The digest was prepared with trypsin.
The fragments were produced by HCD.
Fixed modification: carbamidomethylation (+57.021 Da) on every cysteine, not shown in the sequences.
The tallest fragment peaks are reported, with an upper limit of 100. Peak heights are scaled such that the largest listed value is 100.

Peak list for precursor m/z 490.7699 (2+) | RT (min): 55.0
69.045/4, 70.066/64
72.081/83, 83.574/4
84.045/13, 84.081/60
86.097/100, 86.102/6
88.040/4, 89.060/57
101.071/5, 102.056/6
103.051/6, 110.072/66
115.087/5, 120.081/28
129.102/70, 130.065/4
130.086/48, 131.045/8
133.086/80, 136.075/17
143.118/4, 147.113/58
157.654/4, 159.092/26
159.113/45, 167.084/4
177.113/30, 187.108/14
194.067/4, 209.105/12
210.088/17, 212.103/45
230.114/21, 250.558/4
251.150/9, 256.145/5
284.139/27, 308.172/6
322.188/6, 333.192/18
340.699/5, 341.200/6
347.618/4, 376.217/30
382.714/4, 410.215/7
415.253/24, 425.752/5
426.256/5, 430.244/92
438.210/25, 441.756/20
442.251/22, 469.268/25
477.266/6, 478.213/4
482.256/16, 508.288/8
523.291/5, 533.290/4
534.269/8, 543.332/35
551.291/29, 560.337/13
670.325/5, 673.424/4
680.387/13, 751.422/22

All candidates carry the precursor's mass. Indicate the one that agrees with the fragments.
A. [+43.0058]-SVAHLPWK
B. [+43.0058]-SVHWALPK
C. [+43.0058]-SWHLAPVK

A. Ion matches (b and y): 13 for A, 6 for B and 4 for C.

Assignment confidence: firm, 99%
Interpreted peaks:
mz,ion
70.066,immonium P
72.081,immonium V
84.081,immonium K-NH3
86.097,immonium L/I
103.051,a1
110.072,immonium H
129.102,y1-H2O
130.086,y1-NH3
131.045,b1
147.113,y1
159.092,immonium W
209.105,internal-AH
212.103,b2-H2O
230.114,b2
251.150,internal-HL
256.145,internal-PW-CO
284.139,internal-PW
308.172,internal-VAH
322.188,internal-AHL
333.192,y2
340.699,y5 2+
376.217,y6 2+
410.215,a4
425.752,y7 2+
426.256,y7 2+ 13C
430.244,y3
438.210,b4
482.256,precursor-NH3 2+
533.290,b5-H2O
543.332,y4
551.291,b5
680.387,y5
751.422,y6